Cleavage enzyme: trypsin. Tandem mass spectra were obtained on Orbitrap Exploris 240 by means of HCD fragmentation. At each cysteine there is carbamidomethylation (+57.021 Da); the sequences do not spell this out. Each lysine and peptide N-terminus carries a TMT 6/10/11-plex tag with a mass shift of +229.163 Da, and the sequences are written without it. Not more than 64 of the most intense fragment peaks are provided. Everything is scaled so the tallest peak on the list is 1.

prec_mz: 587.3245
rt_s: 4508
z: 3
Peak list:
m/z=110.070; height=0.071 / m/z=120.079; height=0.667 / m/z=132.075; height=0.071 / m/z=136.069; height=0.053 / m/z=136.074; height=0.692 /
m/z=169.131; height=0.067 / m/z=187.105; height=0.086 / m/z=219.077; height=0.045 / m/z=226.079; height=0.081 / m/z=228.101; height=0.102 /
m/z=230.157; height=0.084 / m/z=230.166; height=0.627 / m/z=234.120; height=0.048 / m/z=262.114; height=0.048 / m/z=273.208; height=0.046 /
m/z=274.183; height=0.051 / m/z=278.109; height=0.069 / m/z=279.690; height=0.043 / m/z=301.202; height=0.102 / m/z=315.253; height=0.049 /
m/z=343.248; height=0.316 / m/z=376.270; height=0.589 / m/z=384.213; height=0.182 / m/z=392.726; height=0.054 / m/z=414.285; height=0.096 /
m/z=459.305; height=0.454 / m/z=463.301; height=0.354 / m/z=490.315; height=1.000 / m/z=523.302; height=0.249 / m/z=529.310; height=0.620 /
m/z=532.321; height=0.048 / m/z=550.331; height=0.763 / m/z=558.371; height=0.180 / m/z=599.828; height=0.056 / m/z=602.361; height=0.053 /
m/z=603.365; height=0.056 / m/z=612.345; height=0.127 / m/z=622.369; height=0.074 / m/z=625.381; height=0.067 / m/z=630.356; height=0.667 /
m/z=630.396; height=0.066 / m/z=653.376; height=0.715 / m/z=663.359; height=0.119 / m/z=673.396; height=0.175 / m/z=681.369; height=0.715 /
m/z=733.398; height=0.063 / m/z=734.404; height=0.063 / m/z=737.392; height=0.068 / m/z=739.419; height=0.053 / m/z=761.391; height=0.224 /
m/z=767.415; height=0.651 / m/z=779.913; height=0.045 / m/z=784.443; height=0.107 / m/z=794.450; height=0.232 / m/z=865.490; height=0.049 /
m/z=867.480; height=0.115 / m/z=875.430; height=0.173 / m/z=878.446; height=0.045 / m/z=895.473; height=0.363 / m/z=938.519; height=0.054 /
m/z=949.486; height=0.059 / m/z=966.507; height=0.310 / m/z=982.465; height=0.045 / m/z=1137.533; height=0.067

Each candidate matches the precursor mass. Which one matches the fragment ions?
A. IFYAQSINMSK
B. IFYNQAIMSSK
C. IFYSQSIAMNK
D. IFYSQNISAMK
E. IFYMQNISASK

Option B, IFYNQAIMSSK. Matched b and y ions: 5 for A, 12 for B, 4 for C, 4 for D and 5 for E.

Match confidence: secure, 99%
Peak assignments: Imm-F = 120.08; Imm-Y = 136.07; MS internal = 219.08; whole tag = 230.17; YN internal = 278.11; a1 = 315.25; b1 = 343.25; y1 = 376.27; y2 = 463.30; b2 = 490.32; y3-H2O = 532.32; y3 = 550.33; a3 = 625.38; b3 = 653.38; y4-H2O = 663.36; y4 = 681.37; a4 = 739.42; b4 = 767.42; y5 = 794.45; y6 = 865.49; a5 = 867.48; b5-NH3 = 878.45; b5 = 895.47; a6 = 938.52; b6-NH3 = 949.49; b6 = 966.51
Another precursor seems to contribute: ALDTMNFDVM(+15.99)K, charge 3, m/z 586.97; its peaks: b2 = 414.29; y2 = 523.30; b3 = 529.31; y3 = 622.37; b4 = 630.36; y4 = 737.39; b5 = 761.39; b6 = 875.43; b8 = 1137.53